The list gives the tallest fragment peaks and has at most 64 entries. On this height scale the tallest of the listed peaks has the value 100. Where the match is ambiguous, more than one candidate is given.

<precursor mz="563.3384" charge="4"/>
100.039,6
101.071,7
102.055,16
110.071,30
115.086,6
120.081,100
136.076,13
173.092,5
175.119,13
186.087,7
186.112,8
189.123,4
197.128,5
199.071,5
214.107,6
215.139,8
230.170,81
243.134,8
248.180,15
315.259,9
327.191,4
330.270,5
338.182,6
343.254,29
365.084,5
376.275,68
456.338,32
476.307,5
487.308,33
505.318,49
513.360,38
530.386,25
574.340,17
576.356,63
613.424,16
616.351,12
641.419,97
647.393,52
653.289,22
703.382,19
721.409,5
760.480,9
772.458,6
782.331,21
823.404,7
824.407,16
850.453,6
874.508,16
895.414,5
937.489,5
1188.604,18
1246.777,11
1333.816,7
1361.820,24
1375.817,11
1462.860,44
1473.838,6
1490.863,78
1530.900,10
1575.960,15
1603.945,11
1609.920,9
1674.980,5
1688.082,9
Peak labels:
y1: 376.275
y2: 505.318
y3: 576.356
y4: 647.393
y5: 760.480
y7: 1246.777
y8: 1375.817
y9: 1462.860
y10: 1609.920
b1: 343.254
b2: 456.338
b3: 513.360
b4: 641.419
b8: 1361.820
b9: 1490.863
b10: 1603.945
b11: 1674.980
y2-H2O: 487.308
b9-NH3: 1473.838
a1: 315.259
a4: 613.424
a10: 1575.960
internal GQ: 186.087
internal EL-CO: 215.139
internal EL: 243.134
internal SEK[TMT6plex]: 574.340
internal EK[TMT6plex]E: 616.351
internal SEK[TMT6plex]E: 703.382
internal FSEK[TMT6plex]: 721.409
Q immonium: 101.071
E immonium: 102.055
F immonium: 120.081
intact tag: 230.170
Putative IDs:
* [TMT6plex]-LLGQFSEK[TMT6plex]ELAAEK[TMT6plex]: very high, 99%
Modifications: a TMT 6/10/11-plex tag on the N-terminus, a TMT 6/10/11-plex tag on K8 and a TMT 6/10/11-plex tag on K14; Formula: C94[13C]12H175N20[15N]3O29; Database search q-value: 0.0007; Protein: Biliverdin reductase A (BLVRA, P53004); Residues: 262-275; Observed mass: 2249.324 Da; Stretches of unproven order: none

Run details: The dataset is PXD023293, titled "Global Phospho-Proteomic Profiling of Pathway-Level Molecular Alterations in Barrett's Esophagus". Sample source (organism): Homo sapiens. Sample details: material: esophageal biopsy; multiplexed: Barrett's esophagus, paired adjacent normal and non-Barrett's control biopsies. Proteolysis was carried out with trypsin. Measurements were performed with Q Exactive HF-X as the instrument. Fragment peaks have been charge-reduced to 1+ wherever their charge could be determined.